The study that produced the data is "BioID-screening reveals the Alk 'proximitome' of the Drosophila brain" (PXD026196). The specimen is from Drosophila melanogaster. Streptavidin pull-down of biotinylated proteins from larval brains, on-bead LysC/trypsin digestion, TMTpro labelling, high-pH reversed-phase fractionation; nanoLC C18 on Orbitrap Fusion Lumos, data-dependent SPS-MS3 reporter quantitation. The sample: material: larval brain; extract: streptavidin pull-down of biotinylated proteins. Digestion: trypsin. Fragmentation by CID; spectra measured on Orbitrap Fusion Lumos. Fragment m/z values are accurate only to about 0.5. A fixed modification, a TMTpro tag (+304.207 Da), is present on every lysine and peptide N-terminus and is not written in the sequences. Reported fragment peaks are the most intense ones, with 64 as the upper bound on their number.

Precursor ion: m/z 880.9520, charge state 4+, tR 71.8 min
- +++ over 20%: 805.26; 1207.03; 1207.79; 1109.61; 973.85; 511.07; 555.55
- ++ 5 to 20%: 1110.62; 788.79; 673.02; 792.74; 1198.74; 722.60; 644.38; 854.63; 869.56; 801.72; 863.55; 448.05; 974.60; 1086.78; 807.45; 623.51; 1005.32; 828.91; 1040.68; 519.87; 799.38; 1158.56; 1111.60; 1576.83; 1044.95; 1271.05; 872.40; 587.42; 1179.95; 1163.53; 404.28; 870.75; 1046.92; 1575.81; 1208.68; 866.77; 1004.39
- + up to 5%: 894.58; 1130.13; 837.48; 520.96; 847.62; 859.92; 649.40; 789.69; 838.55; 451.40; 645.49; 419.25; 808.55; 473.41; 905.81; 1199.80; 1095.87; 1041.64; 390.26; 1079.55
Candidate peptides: {"GPQGYSSGAPGSYKPISDPTADFLESQR": 0.90}
Modified residues: only the fixed ones | Matched intensity: 36% | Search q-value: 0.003
Ions assigned:
  390.26 y3
  1163.53 y10
  1575.81 y14
  788.79 y14^2
  1207.03 y19^2
  587.42 b3
  644.38 b4
  807.45 b5
  1109.61 b9
  555.55 b9^2
  973.85 b14^2
  448.05 y7^2 or b6^2
  645.49 b4 isotope
  808.55 b5 isotope
  1110.62 b9 isotope
  1576.83 y14 isotope